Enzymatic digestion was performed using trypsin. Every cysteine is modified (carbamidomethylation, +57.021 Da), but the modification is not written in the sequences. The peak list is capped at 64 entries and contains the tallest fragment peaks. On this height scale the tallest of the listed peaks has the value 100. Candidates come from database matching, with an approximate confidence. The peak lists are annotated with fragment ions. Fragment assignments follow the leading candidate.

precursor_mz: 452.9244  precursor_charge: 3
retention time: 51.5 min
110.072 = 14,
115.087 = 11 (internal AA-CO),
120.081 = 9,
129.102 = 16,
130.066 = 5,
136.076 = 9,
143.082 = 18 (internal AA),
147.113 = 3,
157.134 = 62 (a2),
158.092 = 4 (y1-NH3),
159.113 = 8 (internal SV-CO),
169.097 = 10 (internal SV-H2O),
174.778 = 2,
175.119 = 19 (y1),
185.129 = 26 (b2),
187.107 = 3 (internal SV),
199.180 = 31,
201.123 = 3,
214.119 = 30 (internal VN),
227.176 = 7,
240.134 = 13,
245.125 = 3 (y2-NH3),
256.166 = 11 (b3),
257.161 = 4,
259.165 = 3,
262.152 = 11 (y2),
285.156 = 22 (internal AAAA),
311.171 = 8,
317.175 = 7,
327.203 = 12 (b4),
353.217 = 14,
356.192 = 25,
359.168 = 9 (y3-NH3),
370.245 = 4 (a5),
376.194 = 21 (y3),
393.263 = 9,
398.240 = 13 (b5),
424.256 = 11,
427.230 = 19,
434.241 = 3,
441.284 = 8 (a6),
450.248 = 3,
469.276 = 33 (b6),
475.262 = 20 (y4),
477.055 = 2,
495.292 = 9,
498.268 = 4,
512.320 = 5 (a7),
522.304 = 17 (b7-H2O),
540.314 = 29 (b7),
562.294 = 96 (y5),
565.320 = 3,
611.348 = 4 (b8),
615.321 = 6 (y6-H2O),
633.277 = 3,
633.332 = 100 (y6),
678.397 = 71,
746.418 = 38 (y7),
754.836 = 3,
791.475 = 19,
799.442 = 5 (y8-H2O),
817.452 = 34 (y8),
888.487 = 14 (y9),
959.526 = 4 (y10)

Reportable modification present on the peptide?
No, none to report.

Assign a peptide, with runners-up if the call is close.
ALAAAAAALASVNSR
Match confidence: firm

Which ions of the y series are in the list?
y1, y2, y3, y4, y5, y6, y7, y8, y9 and y10.